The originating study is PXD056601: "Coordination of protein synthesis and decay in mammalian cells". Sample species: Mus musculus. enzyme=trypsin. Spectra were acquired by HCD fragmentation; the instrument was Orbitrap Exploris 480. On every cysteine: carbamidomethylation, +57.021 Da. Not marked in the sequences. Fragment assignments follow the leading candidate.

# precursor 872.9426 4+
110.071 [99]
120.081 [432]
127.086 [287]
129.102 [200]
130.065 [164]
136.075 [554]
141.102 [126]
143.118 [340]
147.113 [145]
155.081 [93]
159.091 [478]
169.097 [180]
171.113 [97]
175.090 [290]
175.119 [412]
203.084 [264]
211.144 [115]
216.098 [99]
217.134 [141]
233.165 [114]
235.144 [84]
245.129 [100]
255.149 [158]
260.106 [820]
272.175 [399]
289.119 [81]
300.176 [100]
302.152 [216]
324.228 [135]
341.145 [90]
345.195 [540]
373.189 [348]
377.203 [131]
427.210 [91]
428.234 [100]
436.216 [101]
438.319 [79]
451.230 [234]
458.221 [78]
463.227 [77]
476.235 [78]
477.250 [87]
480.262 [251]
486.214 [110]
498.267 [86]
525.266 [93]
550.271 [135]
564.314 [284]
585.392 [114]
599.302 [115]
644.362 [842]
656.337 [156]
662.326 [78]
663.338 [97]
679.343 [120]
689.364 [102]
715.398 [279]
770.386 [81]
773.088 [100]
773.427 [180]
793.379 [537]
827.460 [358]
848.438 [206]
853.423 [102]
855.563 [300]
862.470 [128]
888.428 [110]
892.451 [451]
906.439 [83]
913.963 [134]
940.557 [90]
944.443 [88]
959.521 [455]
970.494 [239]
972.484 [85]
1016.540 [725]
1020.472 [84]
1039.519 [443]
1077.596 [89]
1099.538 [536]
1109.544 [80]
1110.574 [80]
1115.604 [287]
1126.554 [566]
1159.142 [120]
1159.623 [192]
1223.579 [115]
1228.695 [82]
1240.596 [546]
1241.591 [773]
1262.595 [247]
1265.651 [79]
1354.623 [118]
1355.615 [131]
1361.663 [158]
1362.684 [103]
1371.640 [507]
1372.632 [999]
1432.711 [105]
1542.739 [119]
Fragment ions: immonium F = 120.081; y1-H2O = 129.102; immonium Y = 136.075; y1 = 147.113; immonium W = 159.091; internal GPF = 302.152; internal GPFA = 373.189; y3 = 377.203; b8-H2O^2 = 427.210; b8^2 = 436.216; y9^2 = 480.262; internal PAMW = 486.214; b10^2 = 550.271; internal PAMWL = 599.302; y6 = 644.362; b6 = 656.337; y7 = 715.398; b7 = 770.386; y16-H2O^2 = 848.438; b8-H2O = 853.423; y8 = 862.470; b16^2 = 888.428; y9 = 959.521; b9 = 970.494; b18^2 = 972.484; y10 = 1016.540; b10 = 1099.538; y11 = 1115.604; y12 = 1228.695; b11 = 1262.595; b12 = 1361.663; b13 = 1432.711; b14-H2O = 1542.739
Rank 1: AREALDNTVEYVAQNTPAMWLVGPFAPGITEK
Chance of being right: 0.99
Mods: none
Elemental formula: C157H242N40O48S
Calculated monoisotopic mass: 3487.7446 Da
Intensity explained: 36%
Backbone bonds with an ion: 19 of 31
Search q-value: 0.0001
From protein: Perilipin-3 (Plin3, Q9DBG5)
Location: 401-432
Species: Mus musculus